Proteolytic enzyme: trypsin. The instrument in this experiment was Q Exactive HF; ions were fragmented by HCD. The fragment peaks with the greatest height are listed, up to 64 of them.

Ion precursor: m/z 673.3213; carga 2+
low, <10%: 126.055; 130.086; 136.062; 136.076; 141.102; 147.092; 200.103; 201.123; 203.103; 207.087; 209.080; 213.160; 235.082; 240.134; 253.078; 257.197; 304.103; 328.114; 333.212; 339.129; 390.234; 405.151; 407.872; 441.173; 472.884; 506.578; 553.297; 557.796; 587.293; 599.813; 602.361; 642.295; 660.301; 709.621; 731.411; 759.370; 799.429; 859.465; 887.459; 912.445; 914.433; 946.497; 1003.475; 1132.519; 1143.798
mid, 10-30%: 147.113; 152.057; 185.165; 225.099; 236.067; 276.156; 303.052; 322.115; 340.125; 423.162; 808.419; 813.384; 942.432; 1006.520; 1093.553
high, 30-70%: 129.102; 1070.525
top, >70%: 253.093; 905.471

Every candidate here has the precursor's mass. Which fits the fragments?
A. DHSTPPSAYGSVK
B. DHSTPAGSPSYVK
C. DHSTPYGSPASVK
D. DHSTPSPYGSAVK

Final answer: A, DHSTPPSAYGSVK. Count the b and y ions that match: 11 for A, 8 for B, 9 for C and 8 for D.

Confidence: probable, 90%
Interpreted peaks: 147.113 (y1), 333.212 (y3), 390.234 (y4), 553.297 (y5), 808.419 (y8), 905.471 (y9), 1006.520 (y10), 1093.553 (y11), 253.093 (b2), 340.125 (b3), 441.173 (b4), 129.102 (y1-H2O), 130.086 (y1-NH3), 887.459 (y9-H2O), 235.082 (b2-H2O), 322.115 (b3-H2O), 423.162 (b4-H2O), 225.099 (a2), 136.076 (imm(Y))